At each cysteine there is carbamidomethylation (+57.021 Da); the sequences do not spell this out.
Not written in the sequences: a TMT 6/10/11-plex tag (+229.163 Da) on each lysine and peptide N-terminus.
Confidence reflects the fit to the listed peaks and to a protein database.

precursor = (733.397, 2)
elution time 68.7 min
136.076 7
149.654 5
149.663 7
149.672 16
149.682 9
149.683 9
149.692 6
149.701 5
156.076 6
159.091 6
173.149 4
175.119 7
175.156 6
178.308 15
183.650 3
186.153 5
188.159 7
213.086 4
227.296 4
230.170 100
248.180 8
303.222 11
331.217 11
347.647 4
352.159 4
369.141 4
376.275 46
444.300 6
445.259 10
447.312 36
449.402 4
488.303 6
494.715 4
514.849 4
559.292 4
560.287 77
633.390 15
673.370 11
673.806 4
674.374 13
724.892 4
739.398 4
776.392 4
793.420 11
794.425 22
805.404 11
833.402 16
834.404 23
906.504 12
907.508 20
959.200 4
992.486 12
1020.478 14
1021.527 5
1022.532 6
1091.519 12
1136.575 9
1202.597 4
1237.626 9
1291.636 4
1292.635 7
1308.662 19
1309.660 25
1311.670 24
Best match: TNDICWAK
Confidence: 99%
Chemical formula: C59[13C]8H106N14[15N]2O18S | Intensity explained: 49% | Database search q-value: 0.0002 | Protein: Sucrase-isomaltase, intestinal (Sis, F8VQM5) | Residues: 1317-1324 | Protein's organism: Mus musculus | Observed mass: 1464.779 Da
Fragment ions:
| m/z | ion |
|---|---|
| 159.09 | immonium W |
| 230.17 | intact tag |
| 303.22 | a(1) |
| 331.22 | b(1) |
| 376.28 | y(1) |
| 445.26 | b(2) |
| 447.31 | y(2) |
| 560.29 | b(3) |
| 633.39 | y(3) |
| 673.37 | b(4) |
| 776.39 | y(4)-NH3 |
| 793.42 | y(4) |
| 805.40 | a(5) |
| 833.40 | b(5) |
| 906.50 | y(5) |
| 1021.53 | y(6) |
| 1022.53 | y(6) 13C |

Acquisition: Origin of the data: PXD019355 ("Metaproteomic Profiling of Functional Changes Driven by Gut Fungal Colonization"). The sample analysed here came from Mus musculus. Proteins were digested with trypsin. Tandem mass spectra were obtained on Orbitrap Fusion Lumos by means of HCD fragmentation.